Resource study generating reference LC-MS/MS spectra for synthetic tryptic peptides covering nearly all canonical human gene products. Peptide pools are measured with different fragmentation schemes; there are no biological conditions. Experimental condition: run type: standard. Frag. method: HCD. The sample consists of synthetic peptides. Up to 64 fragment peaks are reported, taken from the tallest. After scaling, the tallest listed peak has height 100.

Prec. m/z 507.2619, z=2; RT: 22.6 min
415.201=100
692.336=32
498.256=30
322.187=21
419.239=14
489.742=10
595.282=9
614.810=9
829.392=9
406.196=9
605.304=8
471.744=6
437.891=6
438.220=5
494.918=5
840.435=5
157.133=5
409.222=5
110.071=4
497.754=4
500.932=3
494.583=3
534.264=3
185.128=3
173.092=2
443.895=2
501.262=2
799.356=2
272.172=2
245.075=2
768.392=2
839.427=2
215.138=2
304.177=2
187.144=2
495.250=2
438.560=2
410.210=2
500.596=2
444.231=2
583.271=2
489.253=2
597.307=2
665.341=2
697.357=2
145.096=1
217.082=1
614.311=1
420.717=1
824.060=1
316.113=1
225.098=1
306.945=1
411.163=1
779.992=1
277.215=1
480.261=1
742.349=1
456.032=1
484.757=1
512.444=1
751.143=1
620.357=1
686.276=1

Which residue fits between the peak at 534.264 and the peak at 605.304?
It works out to 71.040, which fits alanine (A) (residue mass 71.037).

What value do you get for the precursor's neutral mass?
Computed: 1012.509 Da. Method: (m/z − 1.00728) × 2.

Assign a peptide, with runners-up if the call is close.
ALHSADFPR [99%]

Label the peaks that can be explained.
immonium H: 110.071
a2: 157.133
b2: 185.128
internal HS: 225.098
y2: 272.172
b3-H2O: 304.177
b3: 322.187
y7-H2O++: 406.196
b4: 409.222
internal HSAD: 411.163
y7++: 415.201
y3: 419.239
y8++: 471.744
b5: 480.261
precursor-H2O++: 498.256
y4: 534.264
b6: 595.282
y5: 605.304
y6: 692.336
b7: 742.349
y7: 829.392

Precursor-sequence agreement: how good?
The m/z should be 507.2618 in theory, so the error is +0.2 ppm.

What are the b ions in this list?
b2, b3, b4, b5, b6 and b7.